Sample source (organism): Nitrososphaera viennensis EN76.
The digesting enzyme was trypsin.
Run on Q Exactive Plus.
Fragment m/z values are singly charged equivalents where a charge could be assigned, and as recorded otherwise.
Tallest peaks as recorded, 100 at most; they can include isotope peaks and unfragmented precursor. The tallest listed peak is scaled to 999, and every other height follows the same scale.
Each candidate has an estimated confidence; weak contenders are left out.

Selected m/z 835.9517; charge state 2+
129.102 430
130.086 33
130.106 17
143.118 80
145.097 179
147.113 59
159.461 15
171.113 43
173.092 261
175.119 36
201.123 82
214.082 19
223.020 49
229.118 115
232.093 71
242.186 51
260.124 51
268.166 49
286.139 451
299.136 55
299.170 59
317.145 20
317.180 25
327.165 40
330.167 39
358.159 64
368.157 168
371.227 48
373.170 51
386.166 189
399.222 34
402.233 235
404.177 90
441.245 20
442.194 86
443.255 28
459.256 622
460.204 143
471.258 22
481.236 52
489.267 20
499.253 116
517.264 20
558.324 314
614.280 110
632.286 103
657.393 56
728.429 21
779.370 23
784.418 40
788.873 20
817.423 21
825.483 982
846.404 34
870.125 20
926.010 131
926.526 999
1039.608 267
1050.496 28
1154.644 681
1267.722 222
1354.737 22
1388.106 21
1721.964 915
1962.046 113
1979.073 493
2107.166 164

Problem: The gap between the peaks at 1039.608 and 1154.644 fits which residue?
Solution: The separation is 115.036, consistent with aspartate (D) at residue mass 115.027.

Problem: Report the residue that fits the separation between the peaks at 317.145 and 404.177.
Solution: Gap: 87.032 | Match: serine (S) | Residue mass: 87.032

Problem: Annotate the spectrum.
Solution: y1 (147.11), y4 (402.23), y5 (459.26), y6 (558.32), y7 (657.39), y8 (728.43), y9 (825.48), y10 (926.53), y11 (1039.61), y12 (1154.64), y13 (1267.72), b2 (173.09), b3 (260.12), b4 (317.15), b5 (404.18), b6 (517.26), b7 (632.29), y1-H2O (129.10), y1-NH3 (130.09), y5-H2O (441.25), b4-H2O (299.14), b5-H2O (386.17), b6-H2O (499.25), b7-H2O (614.28), a2 (145.10), a6 (489.27), internal AV-CO (143.12), internal AV (171.11), internal SI (201.12), internal SGS-H2O (214.08), internal ID (229.12), internal SGS (232.09), internal PAV (268.17), internal DIT (330.17), internal GSID (373.17), y1-H2O isotope (130.11)

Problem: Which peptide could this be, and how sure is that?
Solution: TASGSIDITPAVVGPGTK [0.99]

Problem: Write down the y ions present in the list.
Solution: y1, y4, y5, y6, y7, y8, y9, y10, y11, y12 and y13.

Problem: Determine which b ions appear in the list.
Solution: b2, b3, b4, b5, b6 and b7.